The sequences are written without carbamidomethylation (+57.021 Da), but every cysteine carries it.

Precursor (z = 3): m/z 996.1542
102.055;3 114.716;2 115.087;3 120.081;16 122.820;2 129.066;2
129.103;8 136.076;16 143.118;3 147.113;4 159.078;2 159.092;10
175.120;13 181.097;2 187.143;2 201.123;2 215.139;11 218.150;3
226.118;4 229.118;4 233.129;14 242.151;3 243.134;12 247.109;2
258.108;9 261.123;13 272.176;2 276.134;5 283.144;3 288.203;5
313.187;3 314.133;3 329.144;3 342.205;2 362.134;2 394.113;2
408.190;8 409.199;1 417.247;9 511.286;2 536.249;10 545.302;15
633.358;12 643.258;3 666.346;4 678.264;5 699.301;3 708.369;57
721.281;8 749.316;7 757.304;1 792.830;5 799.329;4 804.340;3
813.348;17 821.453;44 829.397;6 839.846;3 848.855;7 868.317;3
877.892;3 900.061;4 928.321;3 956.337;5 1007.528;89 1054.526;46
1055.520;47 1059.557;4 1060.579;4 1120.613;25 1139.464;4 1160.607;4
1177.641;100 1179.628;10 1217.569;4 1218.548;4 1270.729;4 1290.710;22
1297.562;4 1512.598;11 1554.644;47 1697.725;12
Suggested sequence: IEVENCGHAESAAEGAALGIWLYQELR
Certainty: weak
Close rivals: IEVENCGHAESAAEGAALGIWIYQELR [weak]
The sequence fits with Ile and with Leu.
Fragment matches (first sequence):
102.055  E immonium
129.066  int. GA
136.076  Y immonium
159.078  int. SA
159.092  W immonium
175.120  y1
201.123  int. EV-CO
215.139  a2
229.118  int. EV
242.151  int. ALG
243.134  b2
258.108  int. QE
288.203  y2
313.187  int. GAAL
329.144  int. AAEG
342.205  b3
417.247  y3
545.302  y4
708.369  y5
749.316  b14++
804.340  b16-H2O++
813.348  b16++
821.453  y6
839.846  b17-H2O++
848.855  b17++
1007.528  y7
1120.613  y8
1139.464  b10
1160.607  y9-NH3
1177.641  y9
1290.710  y10
1297.562  b12
1554.644  b15

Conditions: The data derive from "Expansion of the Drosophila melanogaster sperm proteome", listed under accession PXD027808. The sample material stems from Drosophila melanogaster. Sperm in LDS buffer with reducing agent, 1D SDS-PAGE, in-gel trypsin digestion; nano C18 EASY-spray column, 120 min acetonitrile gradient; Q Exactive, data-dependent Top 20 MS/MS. Sample conditions: strain: w1118; material: sperm from seminal vesicles; time: 7 days old; medium: cornmeal medium. Peptides were produced with trypsin as the protease. MS instrument: Q Exactive.